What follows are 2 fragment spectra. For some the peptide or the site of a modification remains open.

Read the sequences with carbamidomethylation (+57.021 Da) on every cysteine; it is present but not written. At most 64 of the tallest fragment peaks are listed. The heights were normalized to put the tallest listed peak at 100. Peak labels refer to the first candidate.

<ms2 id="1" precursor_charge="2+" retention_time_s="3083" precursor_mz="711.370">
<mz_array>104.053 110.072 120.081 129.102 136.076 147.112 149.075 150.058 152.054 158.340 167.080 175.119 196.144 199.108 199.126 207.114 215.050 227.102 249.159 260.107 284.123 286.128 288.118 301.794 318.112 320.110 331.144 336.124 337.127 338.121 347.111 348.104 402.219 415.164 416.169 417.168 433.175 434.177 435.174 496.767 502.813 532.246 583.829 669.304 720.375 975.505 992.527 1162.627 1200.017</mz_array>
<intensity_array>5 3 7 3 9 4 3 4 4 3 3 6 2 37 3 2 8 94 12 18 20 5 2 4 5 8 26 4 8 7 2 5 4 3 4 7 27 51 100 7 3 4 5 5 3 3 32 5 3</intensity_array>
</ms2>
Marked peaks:
175.119  y1 +R
532.246  y5
669.304  y6 +H
992.527  y9 +PLL
496.767  y9 2+
1162.627  y11 +AV
260.107  b2 +MQ
331.144  b3 +A
975.505  y9-NH3
104.053  Imm-M
110.072  Imm-H
Top candidate: MQAVPLLHGEGNR (prob. 65%) / MQAVPILHGEGNR (prob. 30%)

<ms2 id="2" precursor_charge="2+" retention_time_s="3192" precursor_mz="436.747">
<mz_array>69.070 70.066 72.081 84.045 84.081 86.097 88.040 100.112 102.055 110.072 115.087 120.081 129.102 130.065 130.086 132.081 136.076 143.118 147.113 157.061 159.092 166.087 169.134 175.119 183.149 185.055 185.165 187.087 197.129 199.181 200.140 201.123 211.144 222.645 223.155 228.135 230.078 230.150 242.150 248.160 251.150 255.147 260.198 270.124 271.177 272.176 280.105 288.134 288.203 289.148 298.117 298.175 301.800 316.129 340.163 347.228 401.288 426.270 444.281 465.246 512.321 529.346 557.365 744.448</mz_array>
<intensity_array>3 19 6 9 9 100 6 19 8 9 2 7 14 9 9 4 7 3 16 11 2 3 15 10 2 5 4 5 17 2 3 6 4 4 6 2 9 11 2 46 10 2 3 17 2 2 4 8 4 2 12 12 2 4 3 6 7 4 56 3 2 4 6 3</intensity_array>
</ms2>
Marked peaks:
147.113  y1 +K
248.160  y2 +T
347.228  y3 +V
444.281  y4 +P
222.645  y4 2+
557.365  y5 +L
316.129  b2 +EW
129.102  y1-H2O
130.086  y1-NH3
230.150  y2-H2O
426.270  y4-H2O
298.117  b2-H2O
102.055  a1
288.134  a2
169.134  internal-PV-CO
183.149  internal-LP-CO
197.129  internal-PV
201.123  internal-VT
211.144  internal-LP
298.175  internal-PVT
70.066  Imm-P
72.081  Imm-V
84.045  Imm-E-H2O
84.081  Imm-K-NH3
86.097  Imm-L/I
159.092  Imm-W
Top candidate: EWLPVTK (prob. 50%) / EWIPVTK (prob. 50%)

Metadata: Species in the dataset: Bos taurus and Mus musculus. Proteomic profiling of photoreceptor outer segment plasma membrane proteins using label-free quantitation. These runs are mouse retina serial sections (protein distribution across retinal layers) and mouse rod outer segment absolute quantification runs. Sample conditions: material: retina serial section; section number: 4. Protein digestion was performed with trypsin. The peptide ions were fragmented by HCD; the mass spectrometer was Q Exactive HF.